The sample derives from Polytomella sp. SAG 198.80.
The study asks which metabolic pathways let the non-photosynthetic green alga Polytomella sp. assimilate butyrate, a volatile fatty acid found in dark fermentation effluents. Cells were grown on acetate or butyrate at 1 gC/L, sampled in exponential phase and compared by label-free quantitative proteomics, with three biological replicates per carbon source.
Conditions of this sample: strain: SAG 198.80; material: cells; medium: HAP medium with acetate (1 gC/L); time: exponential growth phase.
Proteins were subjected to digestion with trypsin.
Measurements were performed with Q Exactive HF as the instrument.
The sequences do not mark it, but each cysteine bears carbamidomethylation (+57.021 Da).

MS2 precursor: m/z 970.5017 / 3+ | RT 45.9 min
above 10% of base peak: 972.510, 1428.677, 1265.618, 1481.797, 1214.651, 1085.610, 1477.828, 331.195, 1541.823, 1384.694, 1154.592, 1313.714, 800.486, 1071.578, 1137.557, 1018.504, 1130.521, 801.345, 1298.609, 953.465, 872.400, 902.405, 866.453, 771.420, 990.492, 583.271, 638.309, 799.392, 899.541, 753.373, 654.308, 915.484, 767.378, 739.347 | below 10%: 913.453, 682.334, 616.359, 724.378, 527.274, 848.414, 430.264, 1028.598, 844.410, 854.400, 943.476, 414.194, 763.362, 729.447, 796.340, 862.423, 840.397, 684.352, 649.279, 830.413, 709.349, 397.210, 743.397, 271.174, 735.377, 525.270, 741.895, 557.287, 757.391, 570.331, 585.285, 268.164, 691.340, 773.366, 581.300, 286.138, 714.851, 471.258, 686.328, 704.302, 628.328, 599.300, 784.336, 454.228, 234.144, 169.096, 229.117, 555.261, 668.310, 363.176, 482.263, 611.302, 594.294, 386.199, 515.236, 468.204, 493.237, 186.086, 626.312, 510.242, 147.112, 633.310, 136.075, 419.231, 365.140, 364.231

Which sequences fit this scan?
GAGIDITPHQFQYPAVEGEVALSVVPSK 99%

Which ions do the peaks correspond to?
- immonium Y, 136.075
- y1, 147.112
- PA internal, 169.096
- b3, 186.086
- ID internal, 229.117
- y2, 234.144
- PAV internal, 268.164
- GID internal, 286.138
- y3, 331.195
- PHQ internal, 363.176
- a5, 386.199
- b5, 414.194
- y4, 430.264
- PAVEG internal, 454.228
- PHQF internal, 510.242
- b6, 527.274
- PAVEGE internal, 583.271
- y6, 616.359
- b7, 628.328
- b12++, 633.310
- b13++, 714.851
- y7, 729.447
- b14++, 763.362
- y8, 800.486
- b9-H2O, 844.410
- b16++, 848.414
- b9, 862.423
- y9, 899.541
- b10, 990.492
- y10, 1028.598
- y11, 1085.610
- b11, 1137.557
- y12, 1214.651
- b12, 1265.618
- y13, 1313.714
- b13, 1428.677
- y15, 1481.797

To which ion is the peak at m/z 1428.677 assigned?
The annotation at m/z 1428.677 is b13, which stands for the first 13 residues (GAGIDITPHQFQY), charge 1+.

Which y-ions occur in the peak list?
y1, y2, y3, y4, y6, y7, y8, y9, y10, y11, y12, y13 and y15.

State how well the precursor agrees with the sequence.
A theoretical m/z of 970.5063 puts the error at -4.7 ppm.